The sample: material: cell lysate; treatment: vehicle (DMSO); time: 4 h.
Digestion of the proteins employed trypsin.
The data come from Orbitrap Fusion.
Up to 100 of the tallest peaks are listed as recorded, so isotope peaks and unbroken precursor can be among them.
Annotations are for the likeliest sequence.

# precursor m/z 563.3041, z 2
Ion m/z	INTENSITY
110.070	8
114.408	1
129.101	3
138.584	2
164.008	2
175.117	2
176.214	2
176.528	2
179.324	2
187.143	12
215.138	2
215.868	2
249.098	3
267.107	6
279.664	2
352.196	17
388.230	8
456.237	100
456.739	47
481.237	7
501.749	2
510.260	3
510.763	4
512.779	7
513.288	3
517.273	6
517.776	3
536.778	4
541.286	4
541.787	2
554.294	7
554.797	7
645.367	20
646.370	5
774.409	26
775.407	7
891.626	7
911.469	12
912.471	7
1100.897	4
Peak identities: 175.117 (y1 +R), 388.230 (y4 +GVG), 517.273 (y5 +E), 645.367 (y6 +K), 774.409 (y7 +E), 911.469 (y8 +H), 456.237 (y8 2+), 512.779 (y9 2+ +L), 215.138 (b2 +TL), 352.196 (b3 +H), 481.237 (b4 +E), 187.143 (a2), 554.294 (precursor-H2O 2+), 249.098 (internal-HE-H2O), 267.107 (internal-HE), 110.070 (immonium H), 456.739 (y8 2+ isotope), 554.797 (precursor-H2O 2+ isotope), 646.370 (y6 isotope), 775.407 (y7 isotope), 912.471 (y8 isotope)
ID: TLHEKEGVGR (0.99)
Chemical formula: C47H80N16O16; Precursor neutral mass: 1124.594 Da; Order not shown by the fragments: G7-G9